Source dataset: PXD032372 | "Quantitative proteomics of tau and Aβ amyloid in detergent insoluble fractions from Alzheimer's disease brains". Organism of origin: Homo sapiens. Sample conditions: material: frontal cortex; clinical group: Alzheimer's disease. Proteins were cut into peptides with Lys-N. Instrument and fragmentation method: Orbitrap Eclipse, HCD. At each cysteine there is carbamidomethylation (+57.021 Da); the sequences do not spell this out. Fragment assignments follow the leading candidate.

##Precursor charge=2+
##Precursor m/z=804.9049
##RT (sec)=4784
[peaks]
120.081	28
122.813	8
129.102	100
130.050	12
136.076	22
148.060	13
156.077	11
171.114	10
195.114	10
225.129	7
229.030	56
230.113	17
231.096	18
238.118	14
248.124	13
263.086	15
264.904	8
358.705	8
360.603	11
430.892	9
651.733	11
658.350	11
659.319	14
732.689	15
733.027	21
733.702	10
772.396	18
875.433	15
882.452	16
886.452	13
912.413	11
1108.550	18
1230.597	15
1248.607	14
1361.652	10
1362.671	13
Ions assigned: 120.081 (Imm-F) | 230.113 (y2-H2O+) | 231.096 (y2-NH3+) | 248.124 (y2+) | 659.319 (b5+) | 772.396 (b6+) | 886.452 (b7+) | 1230.597 (b10-H2O+) | 1248.607 (b10+)
Match: KCQLEINFNTLQT
Assignment confidence: 90%
Modified residues: only the fixed ones | Elemental formula: C69H113N19O23S | Theoretical neutral mass: 1607.7977 Da | Mass error: -1.5 ppm | Intensity explained: 24% | Bonds covered: 5 of 12 | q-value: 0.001 | Neutral mass: 1607.795 Da